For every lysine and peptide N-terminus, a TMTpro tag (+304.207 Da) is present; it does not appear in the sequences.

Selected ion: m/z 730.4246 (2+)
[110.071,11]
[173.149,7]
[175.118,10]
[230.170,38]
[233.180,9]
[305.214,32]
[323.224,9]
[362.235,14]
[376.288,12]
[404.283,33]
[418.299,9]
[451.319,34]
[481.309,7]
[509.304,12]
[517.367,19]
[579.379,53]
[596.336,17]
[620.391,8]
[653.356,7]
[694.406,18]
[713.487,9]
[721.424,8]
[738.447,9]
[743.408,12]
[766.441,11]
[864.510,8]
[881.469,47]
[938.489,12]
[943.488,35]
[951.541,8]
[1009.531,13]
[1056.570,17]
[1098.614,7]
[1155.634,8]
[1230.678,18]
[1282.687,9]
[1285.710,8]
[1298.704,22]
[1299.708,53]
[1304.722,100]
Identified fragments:
mz,ion
451.32,y1 +K
579.38,y3 +GA
694.41,y4 +D
864.51,y6 +GL
951.54,y7 +S
1098.61,y8 +F
362.24,b1 +G
509.30,b2 +F
596.34,b3 +S
653.36,b4 +G
766.44,b5 +L
881.47,b6 +D
938.49,b7 +G
1009.53,b8 +A
481.31,a2
738.45,a5
721.42,parent-H2O(2+)
305.21,tag ion
Best match: GFSGLDGAK
Posterior probability: 99%
Explained intensity: 41%
Backbone bonds with an ion: 8 of 8
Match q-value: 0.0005
Measured neutral mass: 1458.835 Da

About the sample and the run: The sample material stems from Mus musculus. Proteomic atlas of aging across eight mouse tissues (aorta, brain, heart, kidney, liver, lung, gastrocnemius muscle, abdominal skin) from male mice aged 6, 15, 24 and 30 months, with 4 biological replicates per age. Whole-tissue lysates and, for five tissues, a low-soluble protein-enriched fraction were analysed with TMT16plex labelling, so each multiplexed run combines all ages. Peptides were produced with trypsin as the protease. Instrument: Orbitrap Fusion Lumos.